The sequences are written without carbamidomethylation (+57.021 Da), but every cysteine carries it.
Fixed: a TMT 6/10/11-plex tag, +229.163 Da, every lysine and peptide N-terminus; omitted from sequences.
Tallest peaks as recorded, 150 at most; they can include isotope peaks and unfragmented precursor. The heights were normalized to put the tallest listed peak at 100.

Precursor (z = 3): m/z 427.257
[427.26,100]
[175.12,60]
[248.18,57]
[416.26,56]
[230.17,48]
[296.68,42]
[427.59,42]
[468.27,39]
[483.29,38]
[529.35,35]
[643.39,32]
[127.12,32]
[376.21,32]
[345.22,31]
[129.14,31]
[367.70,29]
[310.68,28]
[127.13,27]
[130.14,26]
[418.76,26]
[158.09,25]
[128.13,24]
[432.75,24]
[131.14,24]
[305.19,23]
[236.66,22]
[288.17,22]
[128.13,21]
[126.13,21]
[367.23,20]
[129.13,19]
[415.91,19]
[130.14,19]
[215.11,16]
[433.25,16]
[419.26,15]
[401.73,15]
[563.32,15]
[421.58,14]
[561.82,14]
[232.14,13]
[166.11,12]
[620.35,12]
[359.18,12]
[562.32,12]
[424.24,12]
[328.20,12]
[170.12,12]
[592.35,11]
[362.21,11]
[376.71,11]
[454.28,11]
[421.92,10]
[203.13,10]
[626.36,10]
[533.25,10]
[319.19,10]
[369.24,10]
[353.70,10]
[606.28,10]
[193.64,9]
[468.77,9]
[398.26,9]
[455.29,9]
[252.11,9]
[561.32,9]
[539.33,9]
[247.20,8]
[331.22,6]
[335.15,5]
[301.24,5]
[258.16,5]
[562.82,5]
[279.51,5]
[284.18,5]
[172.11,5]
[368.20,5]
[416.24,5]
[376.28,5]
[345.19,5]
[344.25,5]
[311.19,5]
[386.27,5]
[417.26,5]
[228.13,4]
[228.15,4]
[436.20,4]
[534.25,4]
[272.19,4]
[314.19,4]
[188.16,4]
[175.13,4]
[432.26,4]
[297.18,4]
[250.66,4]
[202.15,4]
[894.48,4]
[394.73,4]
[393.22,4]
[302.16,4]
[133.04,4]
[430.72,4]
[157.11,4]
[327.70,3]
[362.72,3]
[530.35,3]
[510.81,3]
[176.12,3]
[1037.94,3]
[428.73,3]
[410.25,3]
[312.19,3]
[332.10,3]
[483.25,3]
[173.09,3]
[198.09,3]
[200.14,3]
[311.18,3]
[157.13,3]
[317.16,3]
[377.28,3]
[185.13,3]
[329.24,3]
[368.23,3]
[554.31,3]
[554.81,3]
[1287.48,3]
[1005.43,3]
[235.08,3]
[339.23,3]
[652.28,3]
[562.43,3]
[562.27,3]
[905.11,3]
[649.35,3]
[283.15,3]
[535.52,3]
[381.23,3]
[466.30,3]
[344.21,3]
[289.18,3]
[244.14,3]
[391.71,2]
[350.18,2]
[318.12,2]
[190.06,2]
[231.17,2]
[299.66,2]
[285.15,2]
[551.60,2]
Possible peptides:
  RNHNLALGR [high]
Mods: only the fixed ones
Calculated monoisotopic mass: 1278.7472 Da
Bonds covered: 8 of 8
Peak assignments: 427.26 prec^3+ | 175.12 y1 | 416.26 y4 | 230.17 tag ion | 427.59 prec^3+ isotope | 468.27 b6^2+ | 483.29 b2-NH3 | 529.35 y5 | 643.39 y6 | 127.12 reporter ion | 376.21 b4^2+ | 345.22 y3 | 129.14 reporter ion | 367.70 b4-NH3^2+ | 310.68 b3-NH3^2+ | 127.13 reporter ion | 130.14 reporter ion | 158.09 y1-NH3 | 128.13 reporter ion | 432.75 b5^2+ | 131.14 reporter ion | 128.13 reporter ion | 126.13 reporter ion | 129.13 reporter ion | 130.14 reporter ion | 215.11 y2-NH3 | 433.25 b5^2+ isotope | 421.58 prec-NH3^3+ | 232.14 y2 | 620.35 b3-NH3 | 424.24 b5-NH3^2+ | 328.20 y3-NH3 | 376.71 b4^2+ isotope | 421.92 prec-NH3^3+ isotope | 626.36 y6-NH3 | 319.19 b3^2+ | 193.64 b1^2+ | 468.77 b6^2+ isotope | 252.11 internal-NH | 368.20 b4-NH3^2+ isotope | 386.27 b1 | 417.26 y4 isotope | 228.13 internal-NL | 250.66 b2^2+ | 157.11 y1-H2O | 530.35 y5 isotope | 176.12 y1 isotope | 200.14 internal-NL-CO | 311.18 b3-NH3^2+ isotope | 157.13 internal-LA-CO | 185.13 internal-LA | 231.17 tag ion isotope

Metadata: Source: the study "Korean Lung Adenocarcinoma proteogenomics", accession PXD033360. Sampled organism(s): Homo sapiens. Experimental condition: material: lung tissue; clinical group: never-smoker lung adenocarcinoma without EGFR or ALK alteration; extract: tryptic peptides, high-pH reversed-phase fraction, global proteome; fraction: 16. Protease: trypsin. Instrument: Q Exactive (fragmentation by HCD).